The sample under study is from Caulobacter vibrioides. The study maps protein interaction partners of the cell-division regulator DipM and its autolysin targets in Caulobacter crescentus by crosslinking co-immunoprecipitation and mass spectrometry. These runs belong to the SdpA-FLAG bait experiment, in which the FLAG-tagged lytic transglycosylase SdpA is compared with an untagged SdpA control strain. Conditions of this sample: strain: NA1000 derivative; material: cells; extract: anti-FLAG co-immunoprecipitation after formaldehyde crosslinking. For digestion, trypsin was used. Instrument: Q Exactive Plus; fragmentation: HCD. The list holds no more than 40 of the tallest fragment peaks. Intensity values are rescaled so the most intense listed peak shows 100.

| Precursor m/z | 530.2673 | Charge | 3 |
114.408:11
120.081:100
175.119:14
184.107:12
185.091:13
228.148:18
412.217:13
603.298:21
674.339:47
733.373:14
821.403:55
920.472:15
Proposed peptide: GATPDNLVFASFGHR, very likely, 90%
Calculated monoisotopic mass: 1587.7794 Da; Precursor mass error: +0.4 ppm; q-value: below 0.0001; Source protein: Vitamin B12-dependent ribonucleotide reductase (CCNA_01966, A0A0H3C970); Protein positions: 845-859; Species: Caulobacter vibrioides
Interpreted peaks:
114.408:11 = none
120.081:100 = F immonium
175.119:14 = y1
184.107:12 = none
185.091:13 = none
228.148:18 = none
412.217:13 = none
603.298:21 = y5
674.339:47 = y6
733.373:14 = none
821.403:55 = y7
920.472:15 = y8